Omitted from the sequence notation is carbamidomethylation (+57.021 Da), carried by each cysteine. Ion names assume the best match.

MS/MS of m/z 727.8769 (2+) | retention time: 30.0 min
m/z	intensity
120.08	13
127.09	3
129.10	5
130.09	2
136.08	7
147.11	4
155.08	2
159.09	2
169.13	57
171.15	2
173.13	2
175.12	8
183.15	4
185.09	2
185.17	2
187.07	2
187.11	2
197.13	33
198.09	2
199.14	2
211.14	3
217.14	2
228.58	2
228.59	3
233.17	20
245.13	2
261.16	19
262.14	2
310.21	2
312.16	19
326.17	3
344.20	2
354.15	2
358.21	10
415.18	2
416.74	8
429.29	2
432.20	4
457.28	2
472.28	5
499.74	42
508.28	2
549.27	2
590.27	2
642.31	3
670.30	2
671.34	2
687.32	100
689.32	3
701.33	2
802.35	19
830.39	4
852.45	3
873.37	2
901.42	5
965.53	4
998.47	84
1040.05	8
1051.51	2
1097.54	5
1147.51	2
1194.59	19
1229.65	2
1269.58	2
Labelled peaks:
120.08 → imm F
127.09 → internal PG-CO
155.08 → internal PG
169.13 → internal PV-CO
175.12 → y1+
197.13 → internal PV
233.17 → a2+
245.13 → internal FP
261.16 → b2+
312.16 → internal PVD
344.20 → internal FPV
358.21 → b3+
415.18 → y3-NH3+
429.29 → a4+
432.20 → y3+
457.28 → b4+
499.74 → y9++
508.28 → internal PVPVD
549.27 → y10++
590.27 → y5+
670.30 → y6-NH3+
671.34 → y12++
687.32 → y6+
802.35 → y7+
901.42 → y8+
998.47 → y9+
1097.54 → y10+
1194.59 → y11+
Proposed peptide: LFPVPVDPGTPCR
Reliability: secure, 99%
PTMs: only the fixed ones
Formula: C66H103N17O18S
Explained intensity: 82%
Backbone bonds with an ion: 10 of 12
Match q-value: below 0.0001
Protein match: Migration and invasion-inhibitory protein (MIIP, Q5JXC2)
Stretches of unproven order: G9-T10, P11-C12

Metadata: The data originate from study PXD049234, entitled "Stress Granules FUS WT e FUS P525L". Species: Homo sapiens. Proteins were subjected to digestion with trypsin. Instrument: Orbitrap Exploris 480 (fragmentation by HCD).